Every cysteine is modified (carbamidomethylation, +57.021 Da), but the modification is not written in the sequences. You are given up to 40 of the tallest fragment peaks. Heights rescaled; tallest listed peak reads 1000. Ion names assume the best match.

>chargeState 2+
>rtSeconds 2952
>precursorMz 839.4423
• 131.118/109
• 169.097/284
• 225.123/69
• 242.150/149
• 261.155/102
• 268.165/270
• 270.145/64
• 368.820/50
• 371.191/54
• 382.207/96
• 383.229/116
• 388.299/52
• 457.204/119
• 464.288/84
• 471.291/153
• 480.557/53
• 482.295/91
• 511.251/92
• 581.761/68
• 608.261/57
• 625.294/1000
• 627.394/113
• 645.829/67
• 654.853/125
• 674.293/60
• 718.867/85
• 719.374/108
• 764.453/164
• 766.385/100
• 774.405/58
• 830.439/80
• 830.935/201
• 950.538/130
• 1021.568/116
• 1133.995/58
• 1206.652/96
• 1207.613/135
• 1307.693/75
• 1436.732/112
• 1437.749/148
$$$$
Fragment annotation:
mz,ion
261.155,y2
471.291,y4
627.394,y5
764.453,y6
950.538,y7
1021.568,y8
1206.652,y10
1307.693,y11
1436.732,y12
718.867,y12 2+
242.150,b2
371.191,b3
1207.613,b10
766.385,b13 2+
645.829,y11-NH3 2+
225.123,b2-NH3
511.251,b5-H2O
830.439,precursor-H2O 2+
830.935,precursor-NH3 2+
719.374,y12 2+ iso1
Peptide matches:
1. LQETGQAWHRPINK: 0.99
Mods: none
Molecular formula: C74H116N24O21
Calculated monoisotopic mass: 1676.8747 Da
Explained intensity: 43%
Cleavages seen: 10 of 13
Observed mass: 1676.870 Da
Residues whose order the peaks leave open: L1-Q2, G5-Q6, P11-I12

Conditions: Species listed for the study: Leishmania tarentolae and Trypanosoma cruzi cruzi. Digestion protease: trypsin. Acquisition instrument: Q Exactive.